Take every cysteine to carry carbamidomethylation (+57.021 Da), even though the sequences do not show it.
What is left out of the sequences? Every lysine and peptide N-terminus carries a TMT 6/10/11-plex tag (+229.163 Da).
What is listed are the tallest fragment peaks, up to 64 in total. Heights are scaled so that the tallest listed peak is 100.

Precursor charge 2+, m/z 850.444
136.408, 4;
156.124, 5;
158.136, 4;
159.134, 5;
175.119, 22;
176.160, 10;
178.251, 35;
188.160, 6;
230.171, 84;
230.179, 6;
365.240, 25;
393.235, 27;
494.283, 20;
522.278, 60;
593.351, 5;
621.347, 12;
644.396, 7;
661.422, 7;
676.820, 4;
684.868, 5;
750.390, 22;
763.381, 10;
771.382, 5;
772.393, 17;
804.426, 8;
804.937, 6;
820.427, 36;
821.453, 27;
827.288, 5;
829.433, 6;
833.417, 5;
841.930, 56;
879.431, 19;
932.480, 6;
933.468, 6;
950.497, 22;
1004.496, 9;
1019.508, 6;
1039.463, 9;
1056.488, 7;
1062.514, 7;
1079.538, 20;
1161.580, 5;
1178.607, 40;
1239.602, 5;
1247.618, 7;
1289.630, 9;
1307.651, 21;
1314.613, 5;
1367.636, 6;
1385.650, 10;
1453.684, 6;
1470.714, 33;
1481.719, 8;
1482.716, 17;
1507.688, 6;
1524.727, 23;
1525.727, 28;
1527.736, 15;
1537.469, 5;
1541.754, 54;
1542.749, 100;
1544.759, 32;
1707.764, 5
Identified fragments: y(1) 175.12, y(3) 661.42, y(4) 821.45, y(5) 950.50, y(6) 1079.54, y(7) 1178.61, y(8) 1307.65, b(1) 393.24, b(2) 522.28, b(3) 621.35, b(4) 750.39, b(5) 879.43, b(6) 1039.46, b(8)^2 763.38, y(3)-NH3 644.40, y(4)-NH3 804.43, y(5)-H2O 932.48, y(5)-NH3 933.47, y(6)-NH3 1062.51, y(7)-NH3 1161.58, y(8)-H2O 1289.63, a(1) 365.24, a(2) 494.28, a(3) 593.35, parent-NH3^2 841.93, whole tag 230.17
Best hit: YEVEECKER
Conf.: 99%
Explained intensity: 50%
Bond coverage: 7 of 8
Species: Desulfitobacterium hafniense
Precursor neutral mass: 1698.873 Da
Residues whose order the peaks leave open: K7-E8

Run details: Organism of origin: Desulfitobacterium hafniense DCB-2. Sample conditions: strain: DCB-2; material: cells; extract: OFF-Gel peptide fraction; fraction: 02. Protein cleavage by trypsin. How were the spectra acquired? On Orbitrap Fusion Lumos, using HCD.